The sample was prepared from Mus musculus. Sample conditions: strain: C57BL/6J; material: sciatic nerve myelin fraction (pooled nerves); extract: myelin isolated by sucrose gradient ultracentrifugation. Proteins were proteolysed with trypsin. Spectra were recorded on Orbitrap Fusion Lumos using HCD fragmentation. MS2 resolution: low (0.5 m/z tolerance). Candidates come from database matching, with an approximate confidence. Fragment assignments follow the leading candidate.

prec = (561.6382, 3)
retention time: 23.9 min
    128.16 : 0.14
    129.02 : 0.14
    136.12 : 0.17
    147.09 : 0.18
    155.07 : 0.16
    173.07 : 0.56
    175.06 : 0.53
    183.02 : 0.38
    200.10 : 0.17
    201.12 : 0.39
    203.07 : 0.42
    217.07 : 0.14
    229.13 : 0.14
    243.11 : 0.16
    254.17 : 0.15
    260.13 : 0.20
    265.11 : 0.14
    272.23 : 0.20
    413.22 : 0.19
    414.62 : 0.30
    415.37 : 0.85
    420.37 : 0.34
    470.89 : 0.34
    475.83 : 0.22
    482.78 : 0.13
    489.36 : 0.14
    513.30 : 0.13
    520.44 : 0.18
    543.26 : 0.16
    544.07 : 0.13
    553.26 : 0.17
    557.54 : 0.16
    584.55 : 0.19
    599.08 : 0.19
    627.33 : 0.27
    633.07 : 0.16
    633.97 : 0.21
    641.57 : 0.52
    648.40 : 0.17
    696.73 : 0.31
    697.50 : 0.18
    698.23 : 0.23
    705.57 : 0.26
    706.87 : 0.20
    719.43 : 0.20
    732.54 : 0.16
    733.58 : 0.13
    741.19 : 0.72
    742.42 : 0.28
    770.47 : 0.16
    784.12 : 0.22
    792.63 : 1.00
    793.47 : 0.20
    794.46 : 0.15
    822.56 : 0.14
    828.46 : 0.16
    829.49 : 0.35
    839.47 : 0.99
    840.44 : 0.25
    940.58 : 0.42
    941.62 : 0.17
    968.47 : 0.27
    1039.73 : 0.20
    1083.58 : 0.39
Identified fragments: y1 = 147.09; a2 = 175.06; b2 = 203.07; y2 = 260.13; y9(2+) or y13(3+) = 470.89; y10(2+) = 520.44; y5 = 557.54; y11(2+) = 584.55; b6-NH3 = 627.33; y12(2+) = 641.57; y13(2+) = 705.57; y14(2+) = 741.19; y7 = 770.47; y15(2+) = 792.63; y9 = 940.58; y9 isotope = 941.62; y10 = 1039.73
Suggested sequence: VCAQNQVGIGRPAELK (99%)
Elemental formula: C71H123N23O22S
Calculated mass: 1681.8934 Da
Bond coverage: 11 of 15
From protein: Titin (Ttn, A2ASS6)
Organism: Mus musculus
Order not fixed by the main ion series: G8-I9, G10-R11, P12-E14